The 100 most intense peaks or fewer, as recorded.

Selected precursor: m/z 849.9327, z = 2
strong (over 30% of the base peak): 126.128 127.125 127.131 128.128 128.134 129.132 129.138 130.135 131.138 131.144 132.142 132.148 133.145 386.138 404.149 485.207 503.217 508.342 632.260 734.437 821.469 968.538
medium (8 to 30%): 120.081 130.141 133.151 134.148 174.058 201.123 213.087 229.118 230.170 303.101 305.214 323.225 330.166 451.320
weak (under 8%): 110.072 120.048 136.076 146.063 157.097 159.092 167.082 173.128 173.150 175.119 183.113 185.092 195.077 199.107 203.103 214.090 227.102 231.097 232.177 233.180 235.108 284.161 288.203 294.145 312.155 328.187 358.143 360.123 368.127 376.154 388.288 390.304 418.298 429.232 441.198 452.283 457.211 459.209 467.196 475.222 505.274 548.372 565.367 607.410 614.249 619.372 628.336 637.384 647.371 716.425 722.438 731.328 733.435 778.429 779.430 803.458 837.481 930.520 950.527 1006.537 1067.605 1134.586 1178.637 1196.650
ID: [Acetyl]-METVEVFSPEGK[TMTpro] - high, 99%
PTMs: acetylation on the N-terminus and a TMTpro tag on K12
Theoretical neutral mass: 1697.8507 Da
Cleavages seen: 11 of 11
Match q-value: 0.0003
Organism: Python bivittatus
Stretches of unproven order: none
Fragment assignments: y1 at 451.320, y2 at 508.342, y3 at 637.384, y4 at 734.437, y5 at 821.469, y6 at 968.538, y7 at 1067.605, y8 at 1196.650, b1 at 174.058, b2 at 303.101, b3 at 404.149, b4 at 503.217, b5 at 632.260, b6 at 731.328, y3-H2O at 619.372, y4-H2O at 716.425, y5-H2O at 803.458, y6-H2O at 950.527, y8-H2O at 1178.637, b3-H2O at 386.138, b4-H2O at 485.207, b5-H2O at 614.249, a1 at 146.063, a3 at 376.154, a4 at 475.222, internal SP-CO at 157.097, internal SP-H2O at 167.082, internal TV-CO at 173.128, internal TV-H2O at 183.113, internal SP at 185.092, internal PE-CO at 199.107, internal TV at 201.123, internal ET-CO at 203.103, internal ET-H2O at 213.087, internal PE at 227.102, internal VE at 229.118, internal ET at 231.097, internal FS at 235.108, internal ETV-H2O at 312.155, internal VEV at 328.187, internal ETV at 330.166, internal TVEV at 429.232, internal ETVE at 459.209, immonium F at 120.081, cleaved tag at 305.214, tag reporter at 126.128, tag reporter at 127.125, tag reporter at 127.131, tag reporter at 128.128, tag reporter at 128.134, tag reporter at 129.132, tag reporter at 129.138, tag reporter at 130.135, tag reporter at 130.141, tag reporter at 131.138, tag reporter at 131.144, tag reporter at 132.142, tag reporter at 132.148, tag reporter at 133.145, tag reporter at 133.151, tag reporter at 134.148, internal ET-H2O 13C at 214.090

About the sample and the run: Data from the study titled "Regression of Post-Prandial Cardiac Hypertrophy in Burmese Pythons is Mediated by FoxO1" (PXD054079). The sample analysed here came from Python bivittatus. Conditions of this sample: material: heart ventricle tissue; mixed: pooled feeding timepoints (TMT multiplex). Digestion enzyme: trypsin. The measurements were made on Q Exactive HF-X. Multiply charged fragments may be listed at their singly charged m/z, since the data were charge-deconvoluted.